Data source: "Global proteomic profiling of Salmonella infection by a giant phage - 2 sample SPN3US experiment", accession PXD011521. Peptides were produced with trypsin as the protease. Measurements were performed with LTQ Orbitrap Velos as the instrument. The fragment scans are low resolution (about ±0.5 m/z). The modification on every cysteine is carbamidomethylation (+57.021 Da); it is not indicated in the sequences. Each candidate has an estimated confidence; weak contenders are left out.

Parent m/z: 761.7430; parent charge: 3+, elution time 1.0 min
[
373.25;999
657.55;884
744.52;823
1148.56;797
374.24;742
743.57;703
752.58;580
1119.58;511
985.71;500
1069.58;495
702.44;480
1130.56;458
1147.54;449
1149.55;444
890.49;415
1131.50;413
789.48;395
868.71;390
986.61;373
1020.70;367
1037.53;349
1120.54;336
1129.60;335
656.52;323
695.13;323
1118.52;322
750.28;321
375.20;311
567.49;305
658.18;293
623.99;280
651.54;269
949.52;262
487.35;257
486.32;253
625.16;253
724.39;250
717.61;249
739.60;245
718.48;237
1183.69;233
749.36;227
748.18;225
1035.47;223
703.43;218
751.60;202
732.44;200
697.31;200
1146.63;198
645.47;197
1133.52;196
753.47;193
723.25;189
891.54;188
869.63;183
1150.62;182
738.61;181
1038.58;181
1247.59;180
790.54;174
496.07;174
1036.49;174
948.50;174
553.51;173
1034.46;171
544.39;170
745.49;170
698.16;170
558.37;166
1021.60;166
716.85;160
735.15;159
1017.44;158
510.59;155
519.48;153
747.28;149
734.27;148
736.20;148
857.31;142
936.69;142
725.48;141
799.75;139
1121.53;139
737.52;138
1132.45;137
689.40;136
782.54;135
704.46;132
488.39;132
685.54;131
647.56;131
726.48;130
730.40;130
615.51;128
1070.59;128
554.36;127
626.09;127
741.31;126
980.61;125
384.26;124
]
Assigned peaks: 558.37 -> y5, 645.47 -> y6, 702.44 -> y7, 789.48 -> y8, 890.49 -> y9, 1037.53 -> y10, 519.48 -> y10^2+, 749.36 -> y14^2+, 868.71 -> y16^2+, 985.71 -> y18^2+, 657.55 -> y18^3+, 695.13 -> y19^3+, 567.49 -> b10^2+, 748.18 -> b13^2+, 1020.70 -> b19^2+, 703.43 -> y7 M+1, 790.54 -> y8 M+1, 891.54 -> y9 M+1, 1038.58 -> y10 M+1
Top candidate: LSLPHHTAYIIFTSGSTGRPK
Estimated confidence: 99%
Modified residues: none
Molecular formula: C104H163N29O29
Bonds covered: 12 of 20
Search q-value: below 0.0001
Measured neutral mass: 2282.207 Da
Residues the ladder does not order: L1-S2, P4-H5, H6-T7, A8-I10, T17-R19, P20-K21